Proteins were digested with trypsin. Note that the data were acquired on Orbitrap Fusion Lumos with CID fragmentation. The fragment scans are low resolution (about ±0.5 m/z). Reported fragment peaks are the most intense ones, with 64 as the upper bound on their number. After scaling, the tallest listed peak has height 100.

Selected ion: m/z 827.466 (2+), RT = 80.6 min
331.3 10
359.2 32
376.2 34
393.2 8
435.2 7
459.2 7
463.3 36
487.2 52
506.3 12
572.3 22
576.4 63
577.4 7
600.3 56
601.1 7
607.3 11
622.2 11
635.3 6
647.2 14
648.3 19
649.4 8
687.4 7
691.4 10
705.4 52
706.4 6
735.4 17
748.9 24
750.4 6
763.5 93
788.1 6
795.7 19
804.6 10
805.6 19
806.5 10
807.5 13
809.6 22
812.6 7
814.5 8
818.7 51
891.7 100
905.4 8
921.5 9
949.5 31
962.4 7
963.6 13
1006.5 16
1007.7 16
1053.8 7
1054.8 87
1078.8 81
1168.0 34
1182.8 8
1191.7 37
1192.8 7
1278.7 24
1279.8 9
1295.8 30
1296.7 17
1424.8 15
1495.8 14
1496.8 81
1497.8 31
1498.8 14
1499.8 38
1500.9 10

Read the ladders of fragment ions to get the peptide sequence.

The neutral mass of the precursor (m/z 827.466, 2+) is 1652.917 Da.

y-ion ladder, read starting at the C-terminus, from H2O plus a proton (19.018):
y1 376.2: +357.2 = K(+229.16)
y2 463.3: +87.1 = S
y3 576.4: +113.1 = L/I
y4 705.4: +129.0 = E
y5 891.7: +186.3 = W
y6 1054.8: +163.1 = Y
y7 1168.0: +113.2 = L/I
y8 1295.8: +127.8 = Q
Step from the last y ion to MH+: 358.1 = E with the terminal +229.16

b ions in order from the N-terminus, measured from a proton (1.007):
b1 359.2: +358.2 = E with the terminal +229.16
b2 487.2: +128.0 = Q
b3 600.3: +113.1 = L/I
b4 763.5: +163.2 = Y
b5 949.5: +186.0 = W
b6 1078.8: +129.3 = E
b7 1191.7: +112.9 = L/I
b8 1278.7: +87.0 = S
The whole peptide (MH+ - H2O) lies 357.2 above the last b ion, matching K(+229.16)

matched_peptide = [TMT6plex]-EQLYWELSK[TMT6plex]; calculated_mass = 1652.918 Da. The steps do not tell L from I, so the letters chosen there are not shown by the ladders.

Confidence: 0.99
What each peak is: a1 (331.3) | b1 (359.2) | y1 (376.2) | a2 (459.2) | y2 (463.3) | b2 (487.2) | a3 (572.3) | y3 (576.4) | y3 13C (577.4) | b3 (600.3) | y8²⁺ (648.3) | y4-H2O (687.4) | y4 (705.4) | y4 13C (706.4) | a4 (735.4) | b4 (763.5) | precursor-H2O²⁺ (818.7) | y5 (891.7) | a5 (921.5) | b5 (949.5) | y6 (1054.8) | b6 (1078.8) | y7 (1168.0) | b7 (1191.7) | b7 13C (1192.8) | b8 (1278.7) | b8 13C (1279.8) | y8 (1295.8) | y8 13C (1296.7)